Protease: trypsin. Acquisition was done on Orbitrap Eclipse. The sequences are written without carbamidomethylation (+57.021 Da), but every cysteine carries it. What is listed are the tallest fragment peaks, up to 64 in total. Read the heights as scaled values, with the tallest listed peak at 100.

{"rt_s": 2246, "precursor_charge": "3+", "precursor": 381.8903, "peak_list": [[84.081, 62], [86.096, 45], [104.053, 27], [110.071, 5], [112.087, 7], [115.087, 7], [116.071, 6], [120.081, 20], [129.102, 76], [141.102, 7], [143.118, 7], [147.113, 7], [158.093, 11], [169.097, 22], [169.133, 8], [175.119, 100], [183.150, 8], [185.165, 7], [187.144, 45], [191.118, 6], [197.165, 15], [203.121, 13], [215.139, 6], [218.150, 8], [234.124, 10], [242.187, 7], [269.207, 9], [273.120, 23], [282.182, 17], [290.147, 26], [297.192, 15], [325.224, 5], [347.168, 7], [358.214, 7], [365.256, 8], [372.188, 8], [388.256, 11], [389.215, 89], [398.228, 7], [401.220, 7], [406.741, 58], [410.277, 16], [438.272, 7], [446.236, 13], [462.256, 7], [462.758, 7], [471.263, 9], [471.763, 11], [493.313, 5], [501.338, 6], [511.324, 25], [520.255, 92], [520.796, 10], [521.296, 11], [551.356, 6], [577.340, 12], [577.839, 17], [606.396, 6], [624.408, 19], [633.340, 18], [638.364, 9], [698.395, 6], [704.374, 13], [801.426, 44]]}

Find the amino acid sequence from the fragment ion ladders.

Precursor: m/z 381.8903; charge: 3+; neutral mass: 1142.649 Da.

y ions in order from the C-terminus, measured from water plus a proton (19.018):
y1 175.119: +156.101 = R
y2 290.147: +115.028 = D
y3 389.215: +99.068 = V
y4 520.255: +131.040 = M
y5 633.340: +113.085 = L/I
y6 704.374: +71.034 = A
y7 801.426: +97.052 = P
Last y -> MH+ (whole peptide): 342.23 = a gap, not read here

The b series is read from the N-terminus and starts from a proton (1.007):
b2 215.139: +214.132 = a gap, perhaps L/I + T
b? 511.324: +296.185 = a gap, not read here
b? 624.408: +113.084 = L/I

Between the cleavages of b 215.139 and y 801.426, by the precursor mass: 128.10 = K

From these steps alone: [214.132 Da]KPALMVDR. I and L are not distinguished.

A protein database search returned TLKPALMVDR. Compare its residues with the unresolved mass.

214.132 Da is TL, whose residues add up to 214.132.
Its calculated mass is 1142.648 Da, and the precursor gives 1142.649.

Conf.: 99%
Peak annotations: immonium K-NH3 84.08 | immonium L/I 86.10 | immonium M 104.05 | immonium R-NH3 112.09 | internal-PA-CO 141.10 | y1-NH3 158.09 | internal-PA 169.10 | y1 175.12 | a2 187.14 | b2 215.14 | internal-LK 242.19 | y2-NH3 273.12 | internal-PAL 282.18 | y2 290.15 | internal-KPA 297.19 | b3-H2O 325.22 | y3-NH3 372.19 | y3 389.22 | y7++ 401.22 | internal-LKPA 410.28 | b5-H2O 493.31 | b5 511.32 | y4 520.26 | b6-H2O 606.40 | b6 624.41 | y5 633.34 | y6 704.37 | y7 801.43